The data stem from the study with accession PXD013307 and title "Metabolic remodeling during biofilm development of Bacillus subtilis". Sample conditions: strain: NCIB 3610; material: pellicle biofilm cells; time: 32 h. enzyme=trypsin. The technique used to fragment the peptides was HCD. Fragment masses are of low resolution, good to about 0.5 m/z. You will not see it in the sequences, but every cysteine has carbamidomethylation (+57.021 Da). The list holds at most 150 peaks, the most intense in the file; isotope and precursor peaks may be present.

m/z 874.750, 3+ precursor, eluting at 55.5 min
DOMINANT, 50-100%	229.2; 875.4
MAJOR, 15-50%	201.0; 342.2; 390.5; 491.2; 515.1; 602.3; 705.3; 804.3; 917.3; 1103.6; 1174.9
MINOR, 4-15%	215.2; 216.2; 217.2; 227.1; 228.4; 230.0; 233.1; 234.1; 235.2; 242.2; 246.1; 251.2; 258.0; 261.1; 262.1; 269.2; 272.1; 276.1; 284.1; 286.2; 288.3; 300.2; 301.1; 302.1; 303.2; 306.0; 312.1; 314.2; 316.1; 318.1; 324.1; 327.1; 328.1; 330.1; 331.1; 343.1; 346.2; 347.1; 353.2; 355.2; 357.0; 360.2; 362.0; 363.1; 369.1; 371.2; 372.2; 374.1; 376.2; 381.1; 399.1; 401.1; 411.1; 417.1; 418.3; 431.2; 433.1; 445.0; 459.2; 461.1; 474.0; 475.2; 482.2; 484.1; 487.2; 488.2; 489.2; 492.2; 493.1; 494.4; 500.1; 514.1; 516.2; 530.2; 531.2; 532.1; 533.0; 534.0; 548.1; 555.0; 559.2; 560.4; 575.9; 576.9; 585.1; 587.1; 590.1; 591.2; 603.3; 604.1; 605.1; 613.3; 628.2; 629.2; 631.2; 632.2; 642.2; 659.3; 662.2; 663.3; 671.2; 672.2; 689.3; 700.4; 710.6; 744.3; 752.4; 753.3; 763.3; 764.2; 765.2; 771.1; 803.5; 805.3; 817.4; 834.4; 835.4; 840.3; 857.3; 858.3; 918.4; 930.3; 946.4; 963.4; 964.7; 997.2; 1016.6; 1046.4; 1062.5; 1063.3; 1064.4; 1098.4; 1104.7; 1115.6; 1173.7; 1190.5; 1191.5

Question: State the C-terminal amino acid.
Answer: That is lysine (K).

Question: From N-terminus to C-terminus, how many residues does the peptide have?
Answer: The peptide is 24 residues long.

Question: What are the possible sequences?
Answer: DVMEGVPEM[Oxidation]LDSIQVEATFPDGVK, near certain

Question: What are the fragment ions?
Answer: y2-NH3 or b4-H2O++ 229.2 | y5 515.1 | b2 215.2 | y9 963.4 | b6 631.2 | a3 318.1 | y8 834.4 | y3 303.2 | b8 857.3 | y7 763.3 | b5 532.1 | b4 475.2 | y6 662.2 | b5-H2O 514.1 | y8 M+1 835.4 | b3-H2O 328.1 | y10 1062.5 | b3 346.2 | y10 M+1 1063.3 | b6 M+1 632.2 | y7 M+1 764.2 | y8-NH3 817.4 | y2 246.1 | y11 1190.5

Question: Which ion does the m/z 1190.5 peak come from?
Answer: That peak, m/z 1190.5, is y11: the last 11 residues (QVEATFPDGVK), charge 1+.

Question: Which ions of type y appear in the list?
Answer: y2, y3, y5, y6, y7, y8, y9, y10 and y11.

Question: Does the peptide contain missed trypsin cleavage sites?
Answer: None present.